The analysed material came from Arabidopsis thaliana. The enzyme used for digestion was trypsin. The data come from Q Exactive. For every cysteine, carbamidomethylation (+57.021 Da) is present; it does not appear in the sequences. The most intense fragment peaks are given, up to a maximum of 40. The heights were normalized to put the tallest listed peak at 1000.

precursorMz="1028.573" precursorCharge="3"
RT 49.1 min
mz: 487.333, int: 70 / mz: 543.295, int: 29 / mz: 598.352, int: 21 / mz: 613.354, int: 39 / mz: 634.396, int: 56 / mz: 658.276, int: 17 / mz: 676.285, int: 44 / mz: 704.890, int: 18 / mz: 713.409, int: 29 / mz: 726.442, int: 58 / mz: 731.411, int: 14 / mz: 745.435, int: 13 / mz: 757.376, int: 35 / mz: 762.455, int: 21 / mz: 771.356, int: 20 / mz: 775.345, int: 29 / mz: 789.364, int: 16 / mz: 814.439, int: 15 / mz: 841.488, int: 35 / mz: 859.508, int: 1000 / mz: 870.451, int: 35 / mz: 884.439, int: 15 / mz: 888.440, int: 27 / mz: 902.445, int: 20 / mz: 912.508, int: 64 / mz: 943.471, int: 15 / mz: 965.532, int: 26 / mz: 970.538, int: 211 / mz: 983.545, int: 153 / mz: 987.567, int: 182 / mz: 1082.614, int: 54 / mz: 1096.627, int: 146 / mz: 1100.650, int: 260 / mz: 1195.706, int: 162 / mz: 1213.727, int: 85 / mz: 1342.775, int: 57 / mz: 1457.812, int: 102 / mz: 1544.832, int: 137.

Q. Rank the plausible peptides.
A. ILLESGLGEALVSSGLSDELLQPQFGIGLK 99%

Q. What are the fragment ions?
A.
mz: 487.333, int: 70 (y(5)) / mz: 543.295, int: 29 (internal-PQFGI) / mz: 598.352, int: 21 (n/a) / mz: 613.354, int: 39 (b(6)) / mz: 634.396, int: 56 (y(6)) / mz: 658.276, int: 17 (n/a) / mz: 676.285, int: 44 (n/a) / mz: 704.890, int: 18 (n/a) / mz: 713.409, int: 29 (n/a) / mz: 726.442, int: 58 (b(7)) / mz: 731.411, int: 14 (n/a) / mz: 745.435, int: 13 (y(7)-17) / mz: 757.376, int: 35 (n/a) / mz: 762.455, int: 21 (y(7)) / mz: 771.356, int: 20 (n/a) / mz: 775.345, int: 29 (n/a) / mz: 789.364, int: 16 (n/a) / mz: 814.439, int: 15 (n/a) / mz: 841.488, int: 35 (n/a) / mz: 859.508, int: 1000 (y(8)) / mz: 870.451, int: 35 (n/a) / mz: 884.439, int: 15 (n/a) / mz: 888.440, int: 27 (n/a) / mz: 902.445, int: 20 (n/a) / mz: 912.508, int: 64 (b(9)) / mz: 943.471, int: 15 (n/a) / mz: 965.532, int: 26 (b(10)-18) / mz: 970.538, int: 211 (y(9)-17) / mz: 983.545, int: 153 (b(10)) / mz: 987.567, int: 182 (y(9)) / mz: 1082.614, int: 54 (n/a) / mz: 1096.627, int: 146 (b(11)) / mz: 1100.650, int: 260 (y(10)) / mz: 1195.706, int: 162 (b(12)) / mz: 1213.727, int: 85 (y(11)) / mz: 1342.775, int: 57 (y(12)) / mz: 1457.812, int: 102 (y(13)) / mz: 1544.832, int: 137 (y(14)).

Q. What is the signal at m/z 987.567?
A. The peak at m/z 987.567 comes from y(9), that is, the last 9 residues (QPQFGIGLK), charge 1+.